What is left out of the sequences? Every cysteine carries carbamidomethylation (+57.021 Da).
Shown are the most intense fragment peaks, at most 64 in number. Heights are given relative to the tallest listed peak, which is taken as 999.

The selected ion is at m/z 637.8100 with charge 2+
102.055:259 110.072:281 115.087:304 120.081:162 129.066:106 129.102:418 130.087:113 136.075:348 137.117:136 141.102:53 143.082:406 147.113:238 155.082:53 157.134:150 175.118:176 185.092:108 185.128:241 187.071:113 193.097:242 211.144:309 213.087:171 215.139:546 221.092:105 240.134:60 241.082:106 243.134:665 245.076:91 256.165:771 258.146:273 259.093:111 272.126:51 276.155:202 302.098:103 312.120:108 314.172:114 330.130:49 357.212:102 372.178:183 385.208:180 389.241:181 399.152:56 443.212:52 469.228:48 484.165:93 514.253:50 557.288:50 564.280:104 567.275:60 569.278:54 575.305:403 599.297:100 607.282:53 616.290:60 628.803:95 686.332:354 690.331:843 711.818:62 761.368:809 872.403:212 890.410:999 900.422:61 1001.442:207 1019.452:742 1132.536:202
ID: AALEEAN(deam)GEIEK - 99%
Chemical formula: C53H87N13O23; Calculated monoisotopic mass: 1273.6038 Da; Precursor error: +1.3 ppm; Explained intensity: 75%; Cleavages seen: 9 of 11; Source protein: Mixed lineage kinase domain-like protein (MLKL, Q8NB16); Protein's organism: Homo sapiens; Neutral mass: 1273.605 Da
Ions assigned: 890.41 = y8, 690.33 = y6, 761.37 = y7, 256.17 = b3, 1019.45 = y9, 243.13 = internal-LE, 215.14 = internal-LE-28, 129.10 = y1-18, 143.08 = b2, 575.31 = y5, 115.09 = a2, 258.15 = y2-18, 102.06 = Imm-E, 185.13 = internal-AL, 147.11 = y1, 872.40 = y8-18, 1001.44 = y9-18, 1132.54 = y10, 276.16 = y2, 372.18 = y7-18^2, 389.24 = y3, 385.21 = b4, 157.13 = internal-AL-28, 314.17 = internal-ALE, 130.09 = y1-17, 187.07 = internal-AN(deam), 259.09 = internal-EE, 312.12 = internal-EEA-18, 241.08 = internal-EE-18, 302.10 = internal-N(deam)GE, 357.21 = a4, 628.80 = p-18^2, 567.28 = b6-18, 443.21 = internal-ALEE, 514.25 = b5, 557.29 = y5-18, 330.13 = internal-EEA

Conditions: The sample was taken from Homo sapiens. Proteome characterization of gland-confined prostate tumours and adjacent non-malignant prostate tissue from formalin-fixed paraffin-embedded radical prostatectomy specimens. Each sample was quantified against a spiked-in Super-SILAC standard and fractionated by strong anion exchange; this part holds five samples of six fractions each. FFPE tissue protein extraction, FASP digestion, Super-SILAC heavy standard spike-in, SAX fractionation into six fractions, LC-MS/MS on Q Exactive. Sample details: material: prostate tissue, formalin-fixed paraffin-embedded; method: Super-SILAC spike-in standard, SAX fractionation, Q Exactive; extract: whole cell protein extract, FASP digest. Protein digestion was performed with trypsin. Fragment ions were generated by HCD.